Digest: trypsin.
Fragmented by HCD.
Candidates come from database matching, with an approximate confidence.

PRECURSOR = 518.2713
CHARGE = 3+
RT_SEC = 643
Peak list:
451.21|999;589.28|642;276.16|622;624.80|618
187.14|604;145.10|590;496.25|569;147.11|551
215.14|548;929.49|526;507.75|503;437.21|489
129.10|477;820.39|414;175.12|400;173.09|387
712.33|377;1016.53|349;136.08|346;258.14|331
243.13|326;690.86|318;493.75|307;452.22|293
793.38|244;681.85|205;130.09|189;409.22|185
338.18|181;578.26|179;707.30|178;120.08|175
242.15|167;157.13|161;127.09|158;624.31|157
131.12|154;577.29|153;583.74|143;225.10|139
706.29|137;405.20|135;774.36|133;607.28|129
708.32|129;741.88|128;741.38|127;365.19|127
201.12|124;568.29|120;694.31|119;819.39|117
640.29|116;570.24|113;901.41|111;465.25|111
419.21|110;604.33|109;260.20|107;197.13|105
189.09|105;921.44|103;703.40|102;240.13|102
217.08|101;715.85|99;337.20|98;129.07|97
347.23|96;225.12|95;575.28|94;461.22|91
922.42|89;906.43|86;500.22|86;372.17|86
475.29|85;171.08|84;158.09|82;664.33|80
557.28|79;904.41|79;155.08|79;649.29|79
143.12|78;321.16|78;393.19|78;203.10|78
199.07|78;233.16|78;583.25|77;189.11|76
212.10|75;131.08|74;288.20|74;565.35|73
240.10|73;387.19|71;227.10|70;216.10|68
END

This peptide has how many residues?
Its length is 15 residues.

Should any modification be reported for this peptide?
No modification to report.

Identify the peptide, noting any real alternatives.
ATGGLHSPEVEQSLK (almost certain, 99%)

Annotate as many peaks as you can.
y1 = 147.11 | y2 = 260.20 | y3 = 347.23 | y4 = 475.29 | y5 = 604.33 | y6 = 703.40 | y8 = 929.49 | y8 2+ = 465.25 | y9 = 1016.53 | y10 2+ = 577.29 | y13 2+ = 690.86 | y14 2+ = 741.38 | b2 = 173.09 | b7 = 624.31 | y1-H2O = 129.10 | y1-NH3 = 130.09 | y10-H2O 2+ = 568.29 | y13-H2O 2+ = 681.85 | b2-H2O = 155.08 | b3-H2O = 212.10 | a2 = 145.10 | int(TGG) = 216.10 | int(GGLH) = 365.19 | y14 2+ 13C = 741.88
Likely also present: RHEM[Oxidation]PPHIYAISESAYR (4+), giving y1 = 175.12 | y2 = 338.18 | y3 = 409.22 | y4 = 496.25 | b4 = 570.24 | y6 = 712.33 | b7 = 901.41